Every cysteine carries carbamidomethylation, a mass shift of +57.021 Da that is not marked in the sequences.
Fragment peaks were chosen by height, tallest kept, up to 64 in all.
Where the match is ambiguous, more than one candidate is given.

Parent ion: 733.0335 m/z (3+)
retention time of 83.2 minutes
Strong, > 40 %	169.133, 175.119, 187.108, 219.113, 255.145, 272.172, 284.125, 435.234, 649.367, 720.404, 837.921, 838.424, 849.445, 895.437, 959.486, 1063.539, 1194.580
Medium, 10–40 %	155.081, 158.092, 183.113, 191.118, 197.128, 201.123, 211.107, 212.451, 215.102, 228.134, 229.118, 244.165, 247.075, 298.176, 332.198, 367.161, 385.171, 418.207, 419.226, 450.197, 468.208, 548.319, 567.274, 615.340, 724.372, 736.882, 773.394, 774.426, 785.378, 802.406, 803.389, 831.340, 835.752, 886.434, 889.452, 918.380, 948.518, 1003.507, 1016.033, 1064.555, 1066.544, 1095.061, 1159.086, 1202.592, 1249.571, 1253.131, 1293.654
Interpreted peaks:
158.09: y1-NH3
175.12: y1
183.11: internal TV-H2O
187.11: internal DV-CO
191.12: a2
201.12: internal TV
211.11: internal VE-H2O
215.10: internal DV
219.11: b2
229.12: internal VE
247.08: internal MD
255.15: y2-NH3
272.17: y2
298.18: internal IAP(+15.99)
332.20: b3
418.21: y3-NH3
435.23: y3
548.32: y4
649.37: y5
720.40: y6
785.38: b8-H2O
803.39: b8
849.45: y7
886.43: b9-H2O
948.52: y8
1003.51: b10
1063.54: y9
1194.58: y10
1249.57: b12
1293.65: y11
Rank 1: FAIAP(+15.99)GETTVMDVEATLYPR 99%
Elemental formula: C98H153N23O32S
Precursor error: +0.6 ppm
Share of listed intensity explained: 53%
Cleavages seen: 14 of 19
Precursor neutral mass: 2196.079 Da

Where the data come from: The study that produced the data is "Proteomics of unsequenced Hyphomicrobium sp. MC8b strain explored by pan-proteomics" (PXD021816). Species sampled: Hyphomicrobium sp. MC8b. Sample details: strain: MC8b; material: cells; medium: mineral minimal medium; time: exponential phase; genome: PRJEB40967. The proteins were cleaved with trypsin. Instrument of acquisition: Q Exactive HF.